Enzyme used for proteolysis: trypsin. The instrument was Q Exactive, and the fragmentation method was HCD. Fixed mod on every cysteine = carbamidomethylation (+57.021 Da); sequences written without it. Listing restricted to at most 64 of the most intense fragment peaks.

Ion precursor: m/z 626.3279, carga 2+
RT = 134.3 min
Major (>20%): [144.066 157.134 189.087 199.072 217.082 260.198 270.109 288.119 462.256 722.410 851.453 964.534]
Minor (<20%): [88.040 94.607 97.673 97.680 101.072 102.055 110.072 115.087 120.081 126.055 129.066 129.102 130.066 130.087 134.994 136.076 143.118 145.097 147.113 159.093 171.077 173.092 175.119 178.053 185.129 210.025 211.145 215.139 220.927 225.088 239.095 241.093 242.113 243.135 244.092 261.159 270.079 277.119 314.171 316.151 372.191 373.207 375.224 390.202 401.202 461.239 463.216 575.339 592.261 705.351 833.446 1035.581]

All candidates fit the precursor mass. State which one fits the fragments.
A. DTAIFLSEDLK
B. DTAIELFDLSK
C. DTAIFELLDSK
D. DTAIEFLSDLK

Candidate D, DTAIEFLSDLK.

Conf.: 99%
Explained peaks:
* 270.109 = b3-H2O
* 199.072 = b2-H2O
* 851.453 = y7
* 288.119 = b3
* 189.087 = a2
* 722.410 = y6
* 157.134 = internal AI-CO
* 217.082 = b2
* 964.534 = y8
* 462.256 = y4
* 260.198 = y2
* 120.081 = imm(F)
* 147.113 = y1
* 1035.581 = y9
* 129.102 = y1-H2O
* 575.339 = y5
* 185.129 = internal AI
* 243.135 = internal IE
* 375.224 = y3
* 833.446 = y7-H2O
* 401.202 = b4
* 277.119 = internal EF
* 316.151 = internal LSD
* 88.040 = a1
* 372.191 = internal IEF-H2O
* 390.202 = internal IEF
* 130.087 = y1-NH3
* 373.207 = a4
* 102.055 = imm(E)
* 145.097 = internal TA-CO
* 215.139 = internal IE-CO
* 314.171 = internal AIE
* 461.239 = internal AIEF
* 463.216 = internal FLSD
* 173.092 = internal TA
* 261.159 = internal FL